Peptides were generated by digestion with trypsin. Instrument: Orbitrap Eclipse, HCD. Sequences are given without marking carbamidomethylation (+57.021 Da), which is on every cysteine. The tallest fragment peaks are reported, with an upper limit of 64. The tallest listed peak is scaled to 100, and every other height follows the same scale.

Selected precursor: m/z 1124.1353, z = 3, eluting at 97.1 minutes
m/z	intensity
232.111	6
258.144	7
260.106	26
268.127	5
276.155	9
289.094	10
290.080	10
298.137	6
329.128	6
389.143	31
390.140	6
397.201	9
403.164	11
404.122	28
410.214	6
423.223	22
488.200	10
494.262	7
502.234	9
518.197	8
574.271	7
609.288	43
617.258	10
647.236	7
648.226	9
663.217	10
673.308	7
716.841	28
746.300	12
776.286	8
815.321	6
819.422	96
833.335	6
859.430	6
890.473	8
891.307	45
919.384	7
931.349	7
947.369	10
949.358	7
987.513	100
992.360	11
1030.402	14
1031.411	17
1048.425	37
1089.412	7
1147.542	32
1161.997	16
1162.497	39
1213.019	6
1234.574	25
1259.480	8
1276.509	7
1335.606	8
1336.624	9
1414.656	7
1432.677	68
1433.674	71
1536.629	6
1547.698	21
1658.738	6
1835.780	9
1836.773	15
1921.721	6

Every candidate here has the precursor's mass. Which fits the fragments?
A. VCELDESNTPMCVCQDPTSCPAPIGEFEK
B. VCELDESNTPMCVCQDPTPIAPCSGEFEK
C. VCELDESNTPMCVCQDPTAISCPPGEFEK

A, namely VCELDESNTPMCVCQDPTSCPAPIGEFEK. Matches (b and y ions) = 26 for A, 19 for B and 19 for C.

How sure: confident, 99%
Ion assignments:
m/z 232.111: a2
m/z 258.144: y2-H2O
m/z 260.106: b2
m/z 268.127: y4-NH3^2
m/z 276.155: y2
m/z 289.094: internal CQ
m/z 290.080: internal CE
m/z 329.128: internal CPA
m/z 389.143: b3
m/z 403.164: internal CEL
m/z 404.122: internal CQD
m/z 410.214: y7^2
m/z 423.223: y3
m/z 488.200: internal PMCV
m/z 494.262: y9^2
m/z 502.234: b4
m/z 574.271: y10^2
m/z 609.288: y5
m/z 617.258: b5
m/z 648.226: internal PMCVC
m/z 716.841: y13^2
m/z 746.300: b6
m/z 776.286: internal PMCVCQ
m/z 815.321: b7-H2O
m/z 819.422: y7
m/z 833.335: b7
m/z 890.473: y8
m/z 919.384: a8
m/z 947.369: b8
m/z 987.513: y9
m/z 1030.402: b9-H2O
m/z 1031.411: b9-NH3
m/z 1048.425: b9
m/z 1147.542: y10
m/z 1161.997: y20^2
m/z 1162.497: y20^2 M+1
m/z 1234.574: y11
m/z 1259.480: b11-NH3
m/z 1276.509: b11
m/z 1335.606: y12
m/z 1414.656: y13-H2O
m/z 1432.677: y13
m/z 1433.674: y13 M+1
m/z 1547.698: y14
m/z 1658.738: y15-NH3
m/z 1835.780: y16
m/z 1836.773: y16 M+1
m/z 1921.721: b16-NH3